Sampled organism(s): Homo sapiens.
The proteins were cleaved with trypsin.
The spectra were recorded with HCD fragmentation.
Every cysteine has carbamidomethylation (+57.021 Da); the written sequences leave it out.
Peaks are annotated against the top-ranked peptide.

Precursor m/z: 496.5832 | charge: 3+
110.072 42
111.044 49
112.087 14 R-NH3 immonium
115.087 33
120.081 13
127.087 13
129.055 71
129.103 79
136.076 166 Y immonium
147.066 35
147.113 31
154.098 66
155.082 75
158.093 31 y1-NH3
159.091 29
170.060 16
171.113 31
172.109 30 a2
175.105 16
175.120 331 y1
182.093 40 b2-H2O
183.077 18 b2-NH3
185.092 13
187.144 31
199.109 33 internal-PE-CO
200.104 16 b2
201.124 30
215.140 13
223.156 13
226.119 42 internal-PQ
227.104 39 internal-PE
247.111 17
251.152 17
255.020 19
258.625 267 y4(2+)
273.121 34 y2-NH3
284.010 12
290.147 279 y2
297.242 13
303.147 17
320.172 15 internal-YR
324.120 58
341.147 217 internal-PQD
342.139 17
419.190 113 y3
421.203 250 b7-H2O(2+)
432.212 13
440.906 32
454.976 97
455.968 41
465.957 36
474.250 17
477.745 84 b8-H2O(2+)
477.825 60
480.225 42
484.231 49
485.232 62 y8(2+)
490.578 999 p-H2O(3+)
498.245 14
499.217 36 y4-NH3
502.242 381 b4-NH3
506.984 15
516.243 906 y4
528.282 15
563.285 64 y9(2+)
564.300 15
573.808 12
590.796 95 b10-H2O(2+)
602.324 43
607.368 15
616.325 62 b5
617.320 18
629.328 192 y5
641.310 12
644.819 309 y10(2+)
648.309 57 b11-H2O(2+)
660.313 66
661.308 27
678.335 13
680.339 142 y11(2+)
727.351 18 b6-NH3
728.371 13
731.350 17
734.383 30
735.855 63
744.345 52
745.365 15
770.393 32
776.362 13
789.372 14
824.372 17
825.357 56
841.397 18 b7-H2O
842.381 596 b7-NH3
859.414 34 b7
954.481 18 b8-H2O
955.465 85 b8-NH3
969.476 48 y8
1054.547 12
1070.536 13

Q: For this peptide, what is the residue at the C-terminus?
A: R (arginine).

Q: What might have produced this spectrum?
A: QAYRPQDLPEDR
Match confidence: 99%

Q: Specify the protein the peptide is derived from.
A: Stabilizer of axonemal microtubules 5 (SAXO5, Q8NA69), residues 250 to 261.

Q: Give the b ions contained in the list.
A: b2, b5 and b7.